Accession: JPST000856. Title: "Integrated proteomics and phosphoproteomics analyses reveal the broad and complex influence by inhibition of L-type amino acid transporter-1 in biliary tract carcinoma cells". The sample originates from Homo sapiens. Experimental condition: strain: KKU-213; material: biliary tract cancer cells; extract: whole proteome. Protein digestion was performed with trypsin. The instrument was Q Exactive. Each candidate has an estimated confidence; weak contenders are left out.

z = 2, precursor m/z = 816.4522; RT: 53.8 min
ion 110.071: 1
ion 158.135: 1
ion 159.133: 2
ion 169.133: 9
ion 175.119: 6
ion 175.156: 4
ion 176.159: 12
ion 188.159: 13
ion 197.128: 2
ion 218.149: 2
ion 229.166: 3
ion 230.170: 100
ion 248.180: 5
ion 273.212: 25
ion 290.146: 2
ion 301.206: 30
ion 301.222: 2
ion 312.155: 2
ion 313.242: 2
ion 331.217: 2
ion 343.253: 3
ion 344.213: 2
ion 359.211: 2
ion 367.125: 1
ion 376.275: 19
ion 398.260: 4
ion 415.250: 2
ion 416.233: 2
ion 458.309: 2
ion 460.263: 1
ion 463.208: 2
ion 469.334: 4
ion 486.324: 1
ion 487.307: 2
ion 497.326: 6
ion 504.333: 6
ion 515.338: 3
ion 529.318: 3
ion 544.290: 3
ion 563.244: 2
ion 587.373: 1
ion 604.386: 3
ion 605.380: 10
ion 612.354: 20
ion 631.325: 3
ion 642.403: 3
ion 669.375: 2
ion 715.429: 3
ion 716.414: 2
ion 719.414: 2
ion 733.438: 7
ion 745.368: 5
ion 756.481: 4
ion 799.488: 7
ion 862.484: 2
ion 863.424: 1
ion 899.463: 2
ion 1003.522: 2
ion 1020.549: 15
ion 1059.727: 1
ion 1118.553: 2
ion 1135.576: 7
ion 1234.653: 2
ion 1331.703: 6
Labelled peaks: 376.275 y1 | 504.333 y2 | 605.380 y3 | 733.438 y4 | 862.484 y5 | 1020.549 y7 | 1135.576 y8 | 1234.653 y9 | 1331.703 y10 | 301.206 b1 | 398.260 b2 | 497.326 b3 | 612.354 b4 | 669.375 b5 | 899.463 b7 | 486.324 y2-H2O | 487.307 y2-NH3 | 587.373 y3-H2O | 715.429 y4-H2O | 716.414 y4-NH3 | 1003.522 y7-NH3 | 1118.553 y8-NH3 | 273.212 a1 | 469.334 a3 | 169.133 internal PV-CO | 197.128 internal PV | 312.155 internal PVN[Deamidated] | 230.170 tag ion
Best hit: [TMT6plex]-APVN[Deamidated]GTEQTQK[TMT6plex] (confidence 99%)
Modified residues: a TMT 6/10/11-plex tag on the N-terminus, deamidation on N4 and a TMT 6/10/11-plex tag on K11
Chemical formula: C64[13C]8H120N16[15N]2O24
Precursor error: -2.1 ppm
Share of listed intensity explained: 72%
Bonds covered: 10 of 10
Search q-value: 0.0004
Neutral mass: 1630.890 Da
Residues whose order the peaks leave open: none